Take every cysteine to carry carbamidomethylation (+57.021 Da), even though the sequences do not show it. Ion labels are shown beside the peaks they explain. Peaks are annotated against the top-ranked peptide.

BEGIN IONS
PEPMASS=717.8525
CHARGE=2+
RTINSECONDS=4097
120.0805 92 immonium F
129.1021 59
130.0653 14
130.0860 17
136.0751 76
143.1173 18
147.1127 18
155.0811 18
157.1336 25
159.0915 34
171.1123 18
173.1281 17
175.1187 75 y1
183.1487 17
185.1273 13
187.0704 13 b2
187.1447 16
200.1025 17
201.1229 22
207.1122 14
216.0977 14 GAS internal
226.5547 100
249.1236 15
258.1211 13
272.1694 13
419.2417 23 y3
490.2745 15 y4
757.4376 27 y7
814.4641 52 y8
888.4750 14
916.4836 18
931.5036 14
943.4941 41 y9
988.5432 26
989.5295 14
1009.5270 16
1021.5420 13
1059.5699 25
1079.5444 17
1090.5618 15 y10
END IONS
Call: EGASFEGPGLAPFR
Estimated confidence: 0.99
Elemental formula: C65H95N17O20 | Theoretical neutral mass: 1433.6939 Da | Share of listed intensity explained: 34% | Neutral mass: 1433.690 Da | Order not shown by the fragments: E1-G2, A3-S4, P8-L10, P12-F13

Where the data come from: Sample conditions: material: tomb wall material. The peptides result from digestion with trypsin. Data were collected on Orbitrap Exploris 480.